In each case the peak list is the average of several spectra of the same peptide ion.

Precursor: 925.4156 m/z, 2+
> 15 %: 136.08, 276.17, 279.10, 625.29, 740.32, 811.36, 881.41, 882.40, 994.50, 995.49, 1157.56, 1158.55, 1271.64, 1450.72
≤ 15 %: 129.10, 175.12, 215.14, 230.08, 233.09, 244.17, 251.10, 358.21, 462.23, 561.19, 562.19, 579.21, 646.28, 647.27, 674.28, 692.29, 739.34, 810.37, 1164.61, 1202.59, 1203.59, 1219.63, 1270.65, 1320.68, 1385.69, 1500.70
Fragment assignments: 175.12 y1 +R | 276.17 y2 +T | 462.23 y4 +GE | 625.29 y5 +Y | 740.32 y6 +N[+0.9840] | 811.36 y7 +A | 882.40 y8 +A | 995.49 y9 +L | 1158.55 y10 +Y | 1271.64 y11 +I | 1385.69 y12 +N | 1500.70 y13 +N[+0.9840] | 279.10 b2 +YD | 579.21 b5 +AN[+0.9840]N | 692.29 b6 +I | 561.19 b5-H2O | 562.19 b5-NH3 | 674.28 b6-H2O | 251.10 a2 | 230.08 int N[+0.9840]N | 136.08 imm Y
Best candidate: YDAN[+0.9840]NIYLAAN[+0.9840]YGETR
Confidence: 0.85
Also possible: YDANN[+0.9840]IYLAAN[+0.9840]YGETR (prob. 0.15)
Modified residues: deamidation on N4 and deamidation on N11
Molecular formula: C81H116N20O30
Explained intensity: 68%
From protein: Outer membrane porin F (ompF, P02931)
Taxon: Escherichia coli

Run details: Taxonomy: Escherichia coli. For these spectra the fragmentation method was HCD.